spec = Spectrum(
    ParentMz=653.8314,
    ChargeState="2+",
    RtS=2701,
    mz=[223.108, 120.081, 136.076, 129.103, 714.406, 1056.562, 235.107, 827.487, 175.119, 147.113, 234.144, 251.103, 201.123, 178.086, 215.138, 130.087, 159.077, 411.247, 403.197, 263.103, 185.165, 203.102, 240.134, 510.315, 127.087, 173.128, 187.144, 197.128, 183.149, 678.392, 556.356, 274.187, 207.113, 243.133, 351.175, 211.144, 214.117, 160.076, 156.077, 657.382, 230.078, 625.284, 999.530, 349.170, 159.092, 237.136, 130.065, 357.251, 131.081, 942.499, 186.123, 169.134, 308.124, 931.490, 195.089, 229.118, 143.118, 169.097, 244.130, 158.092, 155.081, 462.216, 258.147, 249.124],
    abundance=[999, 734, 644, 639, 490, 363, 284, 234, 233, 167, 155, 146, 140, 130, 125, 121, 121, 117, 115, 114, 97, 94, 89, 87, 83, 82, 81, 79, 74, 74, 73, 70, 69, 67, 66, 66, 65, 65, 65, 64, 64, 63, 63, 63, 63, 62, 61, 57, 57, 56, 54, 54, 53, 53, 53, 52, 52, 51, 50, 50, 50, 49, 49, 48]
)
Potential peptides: {"SYGGDIGFVHVR": "99%"}
Modified residues: none | Chemical formula: C59H87N17O17 | Calculated monoisotopic mass: 1305.6466 Da | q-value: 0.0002 | Cleavage: one end was not made by the enzyme | Stretches of unproven order: S1-Y2, G4-D5
Matched peaks: 223.11 a2, 120.08 imm(F), 136.08 imm(Y), 714.41 y6, 1056.56 y10, 827.49 y7, 175.12 y1, 251.10 b2, 201.12 internal DI-CO, 411.25 y3, 510.32 y4, 274.19 y2, 657.38 y5, 230.08 internal GGD, 999.53 y9, 237.14 internal VH, 308.12 b3, 229.12 internal DI, 158.09 y1-NH3

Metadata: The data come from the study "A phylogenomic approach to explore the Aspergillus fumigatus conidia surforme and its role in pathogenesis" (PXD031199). The sample: material: conidial surface peptides (trypsin shaving); medium: potato dextrose agar. The digestion used trypsin. For these measurements the instrument was Q Exactive HF.